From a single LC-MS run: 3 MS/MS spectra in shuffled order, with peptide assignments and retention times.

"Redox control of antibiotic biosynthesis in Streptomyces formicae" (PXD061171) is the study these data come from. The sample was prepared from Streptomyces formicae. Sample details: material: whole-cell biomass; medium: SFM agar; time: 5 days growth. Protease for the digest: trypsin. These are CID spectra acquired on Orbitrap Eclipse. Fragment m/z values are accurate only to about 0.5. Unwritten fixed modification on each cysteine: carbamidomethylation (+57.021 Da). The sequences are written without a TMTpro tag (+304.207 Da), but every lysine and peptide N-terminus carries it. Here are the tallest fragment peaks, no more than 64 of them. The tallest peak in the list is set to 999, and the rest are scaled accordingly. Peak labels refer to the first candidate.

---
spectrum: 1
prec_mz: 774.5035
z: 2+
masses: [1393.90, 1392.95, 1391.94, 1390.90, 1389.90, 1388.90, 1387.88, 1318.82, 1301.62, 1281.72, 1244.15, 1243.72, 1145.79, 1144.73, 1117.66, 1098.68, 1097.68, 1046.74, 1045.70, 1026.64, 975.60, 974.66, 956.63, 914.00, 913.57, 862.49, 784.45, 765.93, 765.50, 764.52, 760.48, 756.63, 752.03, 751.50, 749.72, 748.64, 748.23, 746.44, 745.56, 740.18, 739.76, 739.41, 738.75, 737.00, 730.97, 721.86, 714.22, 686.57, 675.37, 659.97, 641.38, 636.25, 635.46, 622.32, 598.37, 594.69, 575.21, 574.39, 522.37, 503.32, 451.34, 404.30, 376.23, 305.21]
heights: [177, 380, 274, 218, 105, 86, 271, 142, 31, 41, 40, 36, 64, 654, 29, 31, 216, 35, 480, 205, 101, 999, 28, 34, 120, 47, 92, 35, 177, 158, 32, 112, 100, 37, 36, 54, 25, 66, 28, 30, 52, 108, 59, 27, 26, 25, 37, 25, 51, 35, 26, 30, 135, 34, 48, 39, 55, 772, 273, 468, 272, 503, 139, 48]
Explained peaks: y1 = 451.34; y2 = 522.37; y3 = 635.46; y4 = 764.52; y6 = 974.66; y7 = 1045.70; y8 = 1144.73; b1 = 404.30; b2 = 503.32; b3 = 574.39; b5 = 784.45; b6 = 913.57; b7 = 1026.64; b8 = 1097.68; y4-H2O = 746.44; y6-H2O = 956.63; a1 = 376.23; parent-H2O 2+ = 765.50; b3 isotope = 575.21; y6 isotope = 975.60; y7 isotope = 1046.74; b8 isotope = 1098.68; y8 isotope = 1145.79
Peptide call: VVAPIEIAK (prob. 0.99)
Eluted at 79.4 min

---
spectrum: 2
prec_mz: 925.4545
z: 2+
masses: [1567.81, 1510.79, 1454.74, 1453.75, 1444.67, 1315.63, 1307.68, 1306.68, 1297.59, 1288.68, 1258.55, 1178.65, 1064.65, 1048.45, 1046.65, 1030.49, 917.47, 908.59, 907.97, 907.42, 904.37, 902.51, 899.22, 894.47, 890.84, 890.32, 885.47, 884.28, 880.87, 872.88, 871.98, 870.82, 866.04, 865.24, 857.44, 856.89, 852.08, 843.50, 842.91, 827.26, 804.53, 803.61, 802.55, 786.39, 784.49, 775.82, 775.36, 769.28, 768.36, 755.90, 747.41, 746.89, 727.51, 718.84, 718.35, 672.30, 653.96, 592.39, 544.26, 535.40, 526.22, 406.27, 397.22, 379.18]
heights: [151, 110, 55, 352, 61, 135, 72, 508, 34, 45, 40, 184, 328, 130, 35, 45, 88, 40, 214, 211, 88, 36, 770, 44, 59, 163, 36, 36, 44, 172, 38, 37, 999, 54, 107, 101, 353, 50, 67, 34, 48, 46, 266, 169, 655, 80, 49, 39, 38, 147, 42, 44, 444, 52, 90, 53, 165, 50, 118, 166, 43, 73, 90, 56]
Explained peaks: y4 = 397.22; y5 = 544.26; y6 = 672.30; y7 = 786.39; y9 = 1048.45; y11 = 1258.55; y12 = 1315.63; y13 = 1444.67; b1 = 406.27; b2 = 535.40; b3 = 592.39; b5 = 802.55; b6 = 917.47; b7 = 1064.65; b8 = 1178.65; b9 = 1306.68; b10 = 1453.75; b11 = 1510.79; b12 = 1567.81; y4-H2O = 379.18; y5-H2O = 526.22; y7-H2O = 768.36; y7-NH3 = 769.28; y9-H2O = 1030.49; y12-H2O = 1297.59; b5-H2O = 784.49; b7-H2O = 1046.65; b9-H2O = 1288.68; b5 isotope = 803.61; b9 isotope = 1307.68; b10 isotope = 1454.74
Peptide call: TEGPLDFNQFGGYT (prob. 0.99)
Eluted at 88.3 min

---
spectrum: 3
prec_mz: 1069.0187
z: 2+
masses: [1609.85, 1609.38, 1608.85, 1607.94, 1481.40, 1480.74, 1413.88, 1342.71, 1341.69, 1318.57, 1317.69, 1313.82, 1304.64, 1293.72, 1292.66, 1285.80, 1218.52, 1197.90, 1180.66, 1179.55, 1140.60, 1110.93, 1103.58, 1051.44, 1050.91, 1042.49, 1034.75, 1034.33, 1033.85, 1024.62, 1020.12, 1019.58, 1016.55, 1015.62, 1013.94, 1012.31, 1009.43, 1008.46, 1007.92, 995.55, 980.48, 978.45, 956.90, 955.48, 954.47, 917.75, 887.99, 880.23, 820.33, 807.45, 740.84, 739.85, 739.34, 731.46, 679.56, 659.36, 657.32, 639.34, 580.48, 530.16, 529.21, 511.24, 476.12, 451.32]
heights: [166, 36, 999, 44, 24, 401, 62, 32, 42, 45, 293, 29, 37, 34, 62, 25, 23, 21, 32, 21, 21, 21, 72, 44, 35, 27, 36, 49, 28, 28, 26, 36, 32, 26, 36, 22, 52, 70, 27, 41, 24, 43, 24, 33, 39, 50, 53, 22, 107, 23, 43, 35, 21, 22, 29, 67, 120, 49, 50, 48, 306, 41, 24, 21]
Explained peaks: y4 = 529.21; y5 = 657.32; y6 = 820.33; b5 = 731.46; b7 = 1103.58; b8 = 1218.52; b9 = 1317.69; b10 = 1480.74; b11 = 1608.85; y4-H2O = 511.24; y5-H2O = 639.34; y4 isotope = 530.16; b9 isotope = 1318.57
Peptide call: AAGLNWWDVYQPYSY (prob. 0.99)
Eluted at 103.6 min